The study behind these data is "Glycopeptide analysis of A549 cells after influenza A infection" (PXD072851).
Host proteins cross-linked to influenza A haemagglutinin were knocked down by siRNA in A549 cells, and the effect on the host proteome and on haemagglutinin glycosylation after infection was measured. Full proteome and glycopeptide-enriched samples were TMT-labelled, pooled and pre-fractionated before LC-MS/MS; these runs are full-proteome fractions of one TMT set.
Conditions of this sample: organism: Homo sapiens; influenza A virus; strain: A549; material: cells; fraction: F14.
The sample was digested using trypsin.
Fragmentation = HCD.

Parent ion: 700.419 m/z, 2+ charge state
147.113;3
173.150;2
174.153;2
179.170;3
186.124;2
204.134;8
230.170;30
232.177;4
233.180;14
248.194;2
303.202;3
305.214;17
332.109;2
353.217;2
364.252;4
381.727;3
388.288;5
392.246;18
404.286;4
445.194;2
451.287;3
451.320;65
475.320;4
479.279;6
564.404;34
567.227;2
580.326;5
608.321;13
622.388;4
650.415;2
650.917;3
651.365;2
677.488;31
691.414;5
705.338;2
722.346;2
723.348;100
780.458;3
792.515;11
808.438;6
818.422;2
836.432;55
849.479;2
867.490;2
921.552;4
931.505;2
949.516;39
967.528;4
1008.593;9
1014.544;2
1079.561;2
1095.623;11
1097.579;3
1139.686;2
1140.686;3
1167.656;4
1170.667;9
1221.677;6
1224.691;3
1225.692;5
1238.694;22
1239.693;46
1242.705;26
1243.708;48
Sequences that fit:
- [+304.2071]-SSEDIIK[+304.2071] [75%]
- [+304.2071]-SSEDILK[+304.2071] [20%]
The I/L forms fit the peaks equally well.
Precursor neutral mass: 1398.823 Da
Fragment annotation for the leading candidate: 305.214: intact tag | 332.109: internal-SED | 364.252: a1 | 392.246: b1 | 445.194: internal-SEDI | 451.287: a2 | 451.320: y1 | 479.279: b2 | 564.404: y2 | 580.326: a3 | 608.321: b3 | 677.488: y3 | 691.414: p-H2O²⁺ | 705.338: b4-H2O | 723.348: b4 | 792.515: y4 | 808.438: a5 | 818.422: b5-H2O | 836.432: b5 | 921.552: y5 | 931.505: b6-H2O | 949.516: b6 | 1008.593: y6